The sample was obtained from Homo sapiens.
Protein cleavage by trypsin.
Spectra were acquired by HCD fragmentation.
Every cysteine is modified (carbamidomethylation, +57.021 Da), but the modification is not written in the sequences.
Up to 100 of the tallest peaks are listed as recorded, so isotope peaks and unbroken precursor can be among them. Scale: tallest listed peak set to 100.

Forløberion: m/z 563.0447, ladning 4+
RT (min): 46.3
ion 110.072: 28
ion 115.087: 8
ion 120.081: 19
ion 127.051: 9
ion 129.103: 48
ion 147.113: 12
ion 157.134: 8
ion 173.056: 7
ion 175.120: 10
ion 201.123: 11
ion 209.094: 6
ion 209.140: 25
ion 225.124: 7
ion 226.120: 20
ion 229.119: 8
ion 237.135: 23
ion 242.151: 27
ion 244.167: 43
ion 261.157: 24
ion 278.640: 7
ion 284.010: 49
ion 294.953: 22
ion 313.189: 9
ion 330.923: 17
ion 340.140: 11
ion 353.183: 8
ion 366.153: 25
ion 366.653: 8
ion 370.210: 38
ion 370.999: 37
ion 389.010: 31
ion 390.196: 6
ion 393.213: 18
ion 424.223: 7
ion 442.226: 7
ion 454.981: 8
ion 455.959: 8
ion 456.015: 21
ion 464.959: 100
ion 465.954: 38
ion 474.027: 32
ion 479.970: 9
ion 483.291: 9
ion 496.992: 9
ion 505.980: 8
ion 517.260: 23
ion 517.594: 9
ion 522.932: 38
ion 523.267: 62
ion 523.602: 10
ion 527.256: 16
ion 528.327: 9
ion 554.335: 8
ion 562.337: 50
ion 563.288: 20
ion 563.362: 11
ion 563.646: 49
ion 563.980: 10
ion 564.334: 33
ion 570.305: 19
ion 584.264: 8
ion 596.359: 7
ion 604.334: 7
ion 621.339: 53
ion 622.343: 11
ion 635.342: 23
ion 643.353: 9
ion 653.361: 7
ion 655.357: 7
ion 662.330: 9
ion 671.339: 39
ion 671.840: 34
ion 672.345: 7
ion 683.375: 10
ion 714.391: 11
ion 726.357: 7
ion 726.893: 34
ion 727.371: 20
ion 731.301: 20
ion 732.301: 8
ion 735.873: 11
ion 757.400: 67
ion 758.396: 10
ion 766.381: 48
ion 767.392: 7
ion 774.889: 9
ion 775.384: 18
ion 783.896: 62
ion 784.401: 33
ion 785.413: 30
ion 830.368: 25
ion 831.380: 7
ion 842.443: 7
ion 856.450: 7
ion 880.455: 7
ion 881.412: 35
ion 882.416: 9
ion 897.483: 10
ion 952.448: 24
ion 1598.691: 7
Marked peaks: 110.07 = imm H; 129.10 = y1-H2O+; 147.11 = y1+; 225.12 = b2-NH3+; 242.15 = b2+; 261.16 = y2+; 313.19 = internal-QLA; 353.18 = b3-NH3+; 370.21 = b3+; 390.20 = y3+; 483.29 = b4+; 522.93 = y13+++; 523.27 = y13+++ isotope; 523.60 = y13+++ 2nd isotope; 527.26 = y4+; 554.34 = b5+; 570.31 = y9++; 655.36 = y5+; 662.33 = y11-H2O++; 671.34 = y11++; 671.84 = y11++ isotope; 672.35 = y11++ 2nd isotope; 683.38 = b6+; 726.36 = y12-H2O++; 774.89 = y13-H2O++; 775.38 = y13-NH3++; 783.90 = y13++; 784.40 = y13++ isotope; 880.46 = y7-NH3+; 897.48 = y7+
Ranked matches: {"LQQLAEPQSDLEELKHENK": 0.99}
Mods: none | Explained intensity: 31% | Neutral mass: 2248.150 Da | Stretches of unproven order: L1-Q2, P7-Q8, S9-D10, L11-E12, E13-L14